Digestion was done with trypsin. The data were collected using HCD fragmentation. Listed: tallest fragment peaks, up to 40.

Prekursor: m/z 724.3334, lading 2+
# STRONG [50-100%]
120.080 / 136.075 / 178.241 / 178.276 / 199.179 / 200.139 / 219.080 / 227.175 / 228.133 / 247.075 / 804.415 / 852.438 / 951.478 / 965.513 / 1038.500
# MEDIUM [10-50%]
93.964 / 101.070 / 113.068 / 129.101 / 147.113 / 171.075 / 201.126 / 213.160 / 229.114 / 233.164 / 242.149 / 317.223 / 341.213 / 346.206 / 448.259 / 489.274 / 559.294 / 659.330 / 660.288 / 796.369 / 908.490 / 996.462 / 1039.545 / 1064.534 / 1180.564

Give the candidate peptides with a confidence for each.
DMYSFLQDMGLK (99%)

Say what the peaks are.
101.07 = imm Q; 120.08 = imm F; 129.10 = y1-H2O; 136.08 = imm Y; 147.11 = y1; 219.08 = a2; 247.08 = b2; 317.22 = y3; 448.26 = y4; 804.42 = y7; 951.48 = y8

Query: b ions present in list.
b2.

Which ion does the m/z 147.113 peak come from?
The peak at m/z 147.113 belongs to y1, i.e. the last residue (K), charge 1+.

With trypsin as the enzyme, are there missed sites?
No site was missed.

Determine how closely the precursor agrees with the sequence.
Error in ppm: -0.1 (calculated m/z 724.3334).